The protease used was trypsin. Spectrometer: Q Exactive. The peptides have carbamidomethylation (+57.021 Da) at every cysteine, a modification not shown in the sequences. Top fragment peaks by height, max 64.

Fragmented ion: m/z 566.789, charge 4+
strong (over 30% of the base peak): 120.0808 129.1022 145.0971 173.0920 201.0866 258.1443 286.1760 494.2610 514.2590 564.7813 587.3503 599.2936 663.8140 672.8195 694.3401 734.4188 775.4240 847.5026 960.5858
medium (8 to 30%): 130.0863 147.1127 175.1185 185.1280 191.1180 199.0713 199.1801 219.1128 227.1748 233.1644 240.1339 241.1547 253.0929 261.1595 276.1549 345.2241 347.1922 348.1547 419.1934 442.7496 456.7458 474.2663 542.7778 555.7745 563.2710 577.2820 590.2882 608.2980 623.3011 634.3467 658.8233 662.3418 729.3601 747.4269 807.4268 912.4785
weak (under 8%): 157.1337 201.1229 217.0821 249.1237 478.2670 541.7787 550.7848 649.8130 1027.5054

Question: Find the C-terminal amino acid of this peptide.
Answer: Lysine, symbol K.

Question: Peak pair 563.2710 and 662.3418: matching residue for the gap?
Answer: The residue matching the gap of 99.0708 is valine (V), residue mass 99.0684.

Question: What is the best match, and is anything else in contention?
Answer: RYGWVLHDTSELIAEFAEK
Conf.: high
Competing matches: nothing close

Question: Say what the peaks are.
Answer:
| m/z | ion |
|---|---|
| 147.1127 | y1 |
| 276.1549 | y2 |
| 347.1922 | y3 |
| 494.2610 | y4 |
| 623.3011 | y5 |
| 694.3401 | y6 |
| 807.4268 | y7 |
| 563.2710 | b4 |
| 662.3418 | b5 |
| 775.4240 | b6 |
| 912.4785 | b7 |
| 456.7458 | b7(2+) |
| 1027.5054 | b8 |
| 514.2590 | b8(2+) |
| 564.7813 | b9(2+) |
| 608.2980 | b10(2+) |
| 672.8195 | b11(2+) |
| 729.3601 | b12(2+) |
| 129.1022 | y1-H2O |
| 130.0863 | y1-NH3 |
| 258.1443 | y2-H2O |
| 555.7745 | b9-H2O(2+) |
| 599.2936 | b10-H2O(2+) |
| 663.8140 | b11-H2O(2+) |
| 634.3467 | a5 |
| 747.4269 | a6 |
| 157.1337 | int IA-CO |
| 173.0920 | int AE-CO |
| 185.1280 | int IA |
| 191.1180 | int FA-CO |
| 199.0713 | int DT-H2O |
| 199.1801 | int LI-CO |
| 201.0866 | int AE |
| 217.0821 | int DT |
| 219.1128 | int FA |
| 227.1748 | int LI |
| 253.0929 | int HD |
| 348.1547 | int AEF |
| 419.1934 | int AEFA |
| 120.0808 | immonium F |

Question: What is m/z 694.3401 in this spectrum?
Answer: At m/z 694.3401 the ion is y6, which denotes the last 6 residues (AEFAEK), charge 1+.